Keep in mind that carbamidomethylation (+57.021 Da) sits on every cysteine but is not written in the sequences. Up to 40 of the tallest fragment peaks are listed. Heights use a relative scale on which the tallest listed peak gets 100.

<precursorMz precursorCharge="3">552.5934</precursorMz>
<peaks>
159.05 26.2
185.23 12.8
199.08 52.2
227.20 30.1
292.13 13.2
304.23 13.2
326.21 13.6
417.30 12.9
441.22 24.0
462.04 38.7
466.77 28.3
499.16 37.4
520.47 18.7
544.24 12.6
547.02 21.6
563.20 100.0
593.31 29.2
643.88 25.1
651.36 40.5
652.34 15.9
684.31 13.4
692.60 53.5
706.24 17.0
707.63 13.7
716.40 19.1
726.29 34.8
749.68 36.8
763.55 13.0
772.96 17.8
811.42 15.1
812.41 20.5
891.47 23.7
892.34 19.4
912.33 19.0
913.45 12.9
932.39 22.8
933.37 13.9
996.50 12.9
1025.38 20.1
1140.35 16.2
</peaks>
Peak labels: 159.05: b2 | 304.23: y2 | 326.21: y5++ | 441.22: y3 | 462.04: y11+++ | 593.31: y9++ | 643.88: y10++ | 651.36: y5 | 652.34: y5 isotope | 692.60: y11++ | 726.29: b8-H2O | 749.68: y13++ | 811.42: y6 | 912.33: y7 | 913.45: y7 isotope | 1025.38: y8
Candidate sequences:
- GTGGPTCLTCPLHRE, 99%
Intensity explained: 43%; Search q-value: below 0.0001; Protein match: Amidinotransferase (HMPREF0389_01353, D6GTB5); Neutral mass: 1654.758 Da; Order taken from the database: G1-T2, P11-L12, R14-E15

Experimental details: In terms of species, the sample is from Filifactor alocis. Sample details: material: cells; medium: fastidious anaerobe agar; time: 3 days; extract: tryptic digest (PreOmics iST). Proteins were subjected to digestion with trypsin. Spectra were recorded on Orbitrap Fusion using HCD fragmentation. The fragment scans are low resolution (about ±0.5 m/z).